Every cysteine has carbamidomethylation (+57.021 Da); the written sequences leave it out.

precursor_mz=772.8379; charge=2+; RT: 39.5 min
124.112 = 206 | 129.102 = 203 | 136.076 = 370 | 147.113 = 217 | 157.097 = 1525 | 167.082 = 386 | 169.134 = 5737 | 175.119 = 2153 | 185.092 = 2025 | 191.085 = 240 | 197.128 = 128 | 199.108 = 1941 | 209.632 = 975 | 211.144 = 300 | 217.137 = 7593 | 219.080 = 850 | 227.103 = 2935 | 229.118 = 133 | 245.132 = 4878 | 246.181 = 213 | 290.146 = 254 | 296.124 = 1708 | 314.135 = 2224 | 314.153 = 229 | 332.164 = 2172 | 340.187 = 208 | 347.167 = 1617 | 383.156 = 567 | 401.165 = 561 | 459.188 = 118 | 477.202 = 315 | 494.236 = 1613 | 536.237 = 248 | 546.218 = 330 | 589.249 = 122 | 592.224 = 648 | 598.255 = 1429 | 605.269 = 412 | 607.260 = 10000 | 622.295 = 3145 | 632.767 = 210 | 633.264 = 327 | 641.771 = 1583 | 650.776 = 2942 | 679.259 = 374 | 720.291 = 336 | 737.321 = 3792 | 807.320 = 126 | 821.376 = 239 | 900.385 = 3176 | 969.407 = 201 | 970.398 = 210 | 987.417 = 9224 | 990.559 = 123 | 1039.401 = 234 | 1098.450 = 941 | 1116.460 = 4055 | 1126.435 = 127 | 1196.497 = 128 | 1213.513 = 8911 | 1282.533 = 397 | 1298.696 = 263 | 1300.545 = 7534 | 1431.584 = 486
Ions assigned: immonium Y 136.08, internal SP-CO 157.10, internal SP-H2O 167.08, y1 175.12, internal SP 185.09, internal MS-CO 191.09, internal PE-CO 199.11, a2 217.14, internal MS 219.08, internal PE 227.10, b2 245.13, y2 290.15, internal SPE-H2O 296.12, internal SPE 314.14, b3-H2O 314.15, b3 332.16, y3 347.17, internal SPES 401.17, y4 494.24, internal PESYD 592.22, y10-H2O^2 598.26, y5-NH3 605.27, y10^2 607.26, y5 622.30, y11-H2O^2 641.77, y11^2 650.78, y6-NH3 720.29, y6 737.32, y7 900.39, y8-H2O 969.41, y8-NH3 970.40, y8 987.42, y9-H2O 1098.45, y9 1116.46, y10-NH3 1196.50, y10 1213.51, y11-H2O 1282.53, y11 1300.55, y12 1431.58
Match: LMSPESYDQFGDR
Conf.: 0.99
Mods: none | Formula: C66H97N17O24S | Explained intensity: 89% | Bond coverage: 12 of 12 | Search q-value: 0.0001 | Species: Synechocystis sp. | Precursor neutral mass: 1543.661 Da

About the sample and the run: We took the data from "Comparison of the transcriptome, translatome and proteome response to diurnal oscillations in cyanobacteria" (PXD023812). Sample from Synechocystis sp. PCC 6803 substr. GT-I. Experimental condition: strain: PCC 6803 substrain GT-I; material: cells; medium: BG-11; setting: turbidostat photobioreactor, artificial day-night light regime, 7% CO2. Enzyme used for proteolysis: trypsin. Fragment spectra were generated by HCD and measured on Q Exactive HF.